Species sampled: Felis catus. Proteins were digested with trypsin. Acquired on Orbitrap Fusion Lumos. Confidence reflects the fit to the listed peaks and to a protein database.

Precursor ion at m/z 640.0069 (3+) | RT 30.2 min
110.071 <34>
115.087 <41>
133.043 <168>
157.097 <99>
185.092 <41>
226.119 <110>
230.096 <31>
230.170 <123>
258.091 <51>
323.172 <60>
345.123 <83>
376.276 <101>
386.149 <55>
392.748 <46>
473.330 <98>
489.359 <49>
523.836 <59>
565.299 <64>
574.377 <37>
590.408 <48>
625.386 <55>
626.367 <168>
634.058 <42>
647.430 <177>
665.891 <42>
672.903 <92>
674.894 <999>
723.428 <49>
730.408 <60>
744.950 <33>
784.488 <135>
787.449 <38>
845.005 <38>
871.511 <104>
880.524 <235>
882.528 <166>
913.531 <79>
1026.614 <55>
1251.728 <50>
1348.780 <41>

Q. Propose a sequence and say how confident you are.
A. SPC[+57.0215]PQPPQIEHGTIK[+229.1629]
Probability correct: 99%
Other possibilities: none in contention

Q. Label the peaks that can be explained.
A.
110.071 → Imm-H
133.043 → Imm-C(cam)
157.097 → a2
185.092 → b2
226.119 → int. PQ
230.096 → int. PC[+57.0215]-CO
230.170 → cleaved tag
258.091 → int. PC[+57.0215]
323.172 → int. PQP
345.123 → b3
376.276 → y1
386.149 → int. C[+57.0215]PQ
392.748 → y5++
489.359 → y2
565.299 → int. PPQIE
590.408 → y3
626.367 → y9++
647.430 → y4
665.891 → y10-H2O++
674.894 → y10++
730.408 → y11-NH3++
784.488 → y5
787.449 → y12++
913.531 → y6
1026.614 → y7
1251.728 → y9
1348.780 → y10